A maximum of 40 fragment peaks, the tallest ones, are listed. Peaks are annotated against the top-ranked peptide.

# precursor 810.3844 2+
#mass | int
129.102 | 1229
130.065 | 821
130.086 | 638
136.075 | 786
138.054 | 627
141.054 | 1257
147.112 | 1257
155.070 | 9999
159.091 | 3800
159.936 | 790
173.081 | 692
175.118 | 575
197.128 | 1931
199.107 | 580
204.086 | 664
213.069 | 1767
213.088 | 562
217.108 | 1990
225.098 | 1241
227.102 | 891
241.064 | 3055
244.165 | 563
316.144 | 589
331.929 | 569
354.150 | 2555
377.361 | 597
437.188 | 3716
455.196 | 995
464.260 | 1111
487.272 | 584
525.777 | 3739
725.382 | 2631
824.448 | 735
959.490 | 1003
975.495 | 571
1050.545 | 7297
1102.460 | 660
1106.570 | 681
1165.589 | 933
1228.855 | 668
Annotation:
- 1050.545: y9
- 525.777: y9^2
- 437.188: b4-H2O
- 241.064: b2
- 725.382: y6
- 354.150: b3
- 213.069: a2
- 147.112: y1
- 129.102: y1-H2O
- 455.196: b4
- 227.102: internal PE
- 136.075: immonium Y
- 824.448: y7
- 130.086: y1-NH3
- 199.107: internal PE-CO
- 213.088: internal DP
Candidates, best first:
#1 C[Pyro-carbamidomethyl]PLTDPEVTNYSLK (prob. 75%)
Neutral mass: 1618.754 Da

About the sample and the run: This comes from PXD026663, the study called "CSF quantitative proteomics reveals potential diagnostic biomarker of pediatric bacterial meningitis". This sample is of Homo sapiens origin. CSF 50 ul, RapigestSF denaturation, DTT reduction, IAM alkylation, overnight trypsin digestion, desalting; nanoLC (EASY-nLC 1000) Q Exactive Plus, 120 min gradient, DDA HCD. Recorded for this sample: material: cerebrospinal fluid. Protease used: trypsin. Fragment peaks have been charge-reduced to 1+ wherever their charge could be determined.